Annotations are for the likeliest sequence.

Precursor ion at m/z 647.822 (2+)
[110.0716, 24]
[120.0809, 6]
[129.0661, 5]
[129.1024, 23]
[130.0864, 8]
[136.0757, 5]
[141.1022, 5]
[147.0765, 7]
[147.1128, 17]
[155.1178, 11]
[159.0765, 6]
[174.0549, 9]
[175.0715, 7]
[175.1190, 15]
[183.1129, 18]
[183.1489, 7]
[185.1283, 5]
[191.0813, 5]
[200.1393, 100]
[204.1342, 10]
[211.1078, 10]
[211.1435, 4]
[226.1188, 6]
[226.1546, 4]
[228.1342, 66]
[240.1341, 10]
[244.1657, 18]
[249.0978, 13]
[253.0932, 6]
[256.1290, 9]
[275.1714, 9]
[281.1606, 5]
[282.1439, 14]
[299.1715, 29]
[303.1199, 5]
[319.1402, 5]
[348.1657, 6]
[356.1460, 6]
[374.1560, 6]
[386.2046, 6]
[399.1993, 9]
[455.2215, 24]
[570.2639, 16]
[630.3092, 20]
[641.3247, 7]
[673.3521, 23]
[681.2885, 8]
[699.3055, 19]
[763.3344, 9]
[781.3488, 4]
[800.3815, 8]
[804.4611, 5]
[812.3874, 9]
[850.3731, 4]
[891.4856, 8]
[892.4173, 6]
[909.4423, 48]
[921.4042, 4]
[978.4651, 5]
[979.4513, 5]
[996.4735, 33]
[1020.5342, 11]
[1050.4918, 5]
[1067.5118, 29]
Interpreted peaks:
110.0716  imm H
129.1024  y1-H2O
130.0864  y1-NH3
147.1128  y1
159.0765  internal AS
183.1489  internal PI-CO
185.1283  internal LA
200.1393  a2
211.1078  b2-NH3
211.1435  internal PI
228.1342  b2
253.0932  internal HD
256.1290  internal ASP
281.1606  b3-H2O
282.1439  b3-NH3
299.1715  b3
386.2046  b4
399.1993  y3
455.2215  y8++
570.2639  y5
681.2885  y6-H2O
699.3055  y6
812.3874  y7
892.4173  y8-NH3
909.4423  y8
978.4651  y9-H2O
979.4513  y9-NH3
996.4735  y9
1050.4918  y10-NH3
1067.5118  y10
Hits:
  NLASPIENGHDK	0.99
Modifications: none; Chemical formula: C54H87N17O20; Calculated mass: 1293.6313 Da; Intensity explained: 65%; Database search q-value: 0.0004; Measured neutral mass: 1293.629 Da

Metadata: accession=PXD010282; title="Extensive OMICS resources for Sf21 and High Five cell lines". Species listed for the study: Spodoptera frugiperda and Trichoplusia ni. Recorded for this sample: strain: Sf21; material: cells; extract: tryptic peptides, high pH reversed-phase prefractionated; method: MaxQuant Andromeda peak list, HCD FTMS. The protease used was trypsin. These are deconvoluted peaks, so an ion of higher charge, the precursor included, can appear at its 1+ m/z.